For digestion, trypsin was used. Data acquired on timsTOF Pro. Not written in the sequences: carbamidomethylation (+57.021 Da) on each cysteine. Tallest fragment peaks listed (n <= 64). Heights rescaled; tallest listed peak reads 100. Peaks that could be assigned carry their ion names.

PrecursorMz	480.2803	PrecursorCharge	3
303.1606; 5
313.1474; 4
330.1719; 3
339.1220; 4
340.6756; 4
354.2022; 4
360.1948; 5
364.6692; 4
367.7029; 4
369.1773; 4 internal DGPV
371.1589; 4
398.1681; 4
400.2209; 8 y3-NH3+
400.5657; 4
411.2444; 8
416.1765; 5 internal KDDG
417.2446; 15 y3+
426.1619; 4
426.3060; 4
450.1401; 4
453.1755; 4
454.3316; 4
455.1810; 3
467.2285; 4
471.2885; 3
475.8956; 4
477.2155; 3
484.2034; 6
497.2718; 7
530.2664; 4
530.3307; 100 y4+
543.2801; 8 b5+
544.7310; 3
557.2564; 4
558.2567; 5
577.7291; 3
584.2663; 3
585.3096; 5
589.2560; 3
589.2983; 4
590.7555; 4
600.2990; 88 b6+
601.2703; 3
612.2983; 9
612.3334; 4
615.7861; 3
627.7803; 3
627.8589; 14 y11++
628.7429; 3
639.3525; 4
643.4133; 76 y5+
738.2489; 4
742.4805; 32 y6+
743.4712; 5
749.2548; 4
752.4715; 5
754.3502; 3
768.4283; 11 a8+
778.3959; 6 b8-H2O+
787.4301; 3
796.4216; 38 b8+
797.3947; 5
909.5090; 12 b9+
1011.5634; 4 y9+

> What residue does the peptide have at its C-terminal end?
R, that is, arginine.

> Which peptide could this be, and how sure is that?
AIKDDGPVLLELR
Conf.: 0.99
Competing matches: none found

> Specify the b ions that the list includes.
b5, b6, b8 and b9.

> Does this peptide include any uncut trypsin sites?
1, namely after K3.

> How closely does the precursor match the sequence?
With a calculated m/z of 480.2803, the error comes to 0.0 ppm.